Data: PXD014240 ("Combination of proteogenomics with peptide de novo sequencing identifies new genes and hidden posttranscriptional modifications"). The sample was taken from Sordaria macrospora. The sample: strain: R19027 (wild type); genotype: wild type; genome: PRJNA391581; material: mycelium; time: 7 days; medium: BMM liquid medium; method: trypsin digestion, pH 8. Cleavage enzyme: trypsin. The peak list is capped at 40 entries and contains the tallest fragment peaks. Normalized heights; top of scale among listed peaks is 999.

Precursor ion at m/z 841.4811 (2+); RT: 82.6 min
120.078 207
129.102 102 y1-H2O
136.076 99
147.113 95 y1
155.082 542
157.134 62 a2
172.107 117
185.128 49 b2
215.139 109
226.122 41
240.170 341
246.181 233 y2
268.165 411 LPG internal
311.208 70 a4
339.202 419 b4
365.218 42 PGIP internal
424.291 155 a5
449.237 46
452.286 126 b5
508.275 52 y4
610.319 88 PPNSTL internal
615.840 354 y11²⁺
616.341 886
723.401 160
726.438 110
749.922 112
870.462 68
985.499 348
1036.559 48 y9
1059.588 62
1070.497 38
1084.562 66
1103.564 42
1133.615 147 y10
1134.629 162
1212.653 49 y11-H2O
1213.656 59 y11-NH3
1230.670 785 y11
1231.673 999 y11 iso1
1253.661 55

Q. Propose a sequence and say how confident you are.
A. ALPGIPPNSTLIFDVK - secure, 99%

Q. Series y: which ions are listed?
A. y1, y2, y4, y9, y10 and y11.

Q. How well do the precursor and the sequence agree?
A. The theoretical m/z is 841.4798, which gives an error of +1.5 ppm.

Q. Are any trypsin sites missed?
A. No site was missed.